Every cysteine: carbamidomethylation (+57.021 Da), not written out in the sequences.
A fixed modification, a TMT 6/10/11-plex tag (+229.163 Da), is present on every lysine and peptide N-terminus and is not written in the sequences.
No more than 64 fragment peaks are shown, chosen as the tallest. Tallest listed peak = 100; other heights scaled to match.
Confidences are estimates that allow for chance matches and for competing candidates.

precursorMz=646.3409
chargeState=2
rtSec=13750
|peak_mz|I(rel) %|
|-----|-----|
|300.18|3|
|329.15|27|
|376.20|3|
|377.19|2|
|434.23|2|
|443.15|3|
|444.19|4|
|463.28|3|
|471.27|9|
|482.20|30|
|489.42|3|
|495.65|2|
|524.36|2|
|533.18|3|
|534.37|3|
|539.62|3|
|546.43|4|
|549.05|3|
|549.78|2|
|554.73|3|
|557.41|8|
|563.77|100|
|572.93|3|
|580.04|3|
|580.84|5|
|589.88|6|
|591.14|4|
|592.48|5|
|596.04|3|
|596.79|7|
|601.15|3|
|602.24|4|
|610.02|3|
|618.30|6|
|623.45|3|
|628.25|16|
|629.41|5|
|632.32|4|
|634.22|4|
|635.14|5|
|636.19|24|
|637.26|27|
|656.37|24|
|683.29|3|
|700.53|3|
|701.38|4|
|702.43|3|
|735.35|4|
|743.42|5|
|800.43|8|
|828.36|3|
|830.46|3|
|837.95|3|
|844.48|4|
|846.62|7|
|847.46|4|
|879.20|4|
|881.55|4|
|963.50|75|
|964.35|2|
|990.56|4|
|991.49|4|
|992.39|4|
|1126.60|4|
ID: DVLVSGYYF
Est. probability: 99%
Formula: C60[13C]4H91N10[15N]O17
Matched intensity: 41%
Bonds covered: 7 of 8
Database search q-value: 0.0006
Precursor neutral mass: 1290.667 Da
Specificity: one end was not made by the enzyme
Labelled peaks:
m/z 329.15: y2
m/z 444.19: b2
m/z 557.41: b3
m/z 618.30: y5-H2O
m/z 636.19: y5
m/z 637.26: p-H2O^2+
m/z 656.37: b4
m/z 735.35: y6
m/z 743.42: b5
m/z 800.43: b6
m/z 830.46: y7-H2O
m/z 963.50: b7
m/z 964.35: b7 M+1
m/z 1126.60: b8

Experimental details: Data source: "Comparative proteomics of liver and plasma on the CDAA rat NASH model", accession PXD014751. Organism: Rattus norvegicus. Recorded for this sample: strain: Han Wistar (RjHan:WI); time: 12 weeks on diet; diet: CDAA and CSAA animals mixed in one TMT plex. The digesting enzyme was trypsin. Instrument used: Orbitrap Fusion Lumos. Fragmentation used: CID. MS2 resolution: low (0.5 m/z tolerance).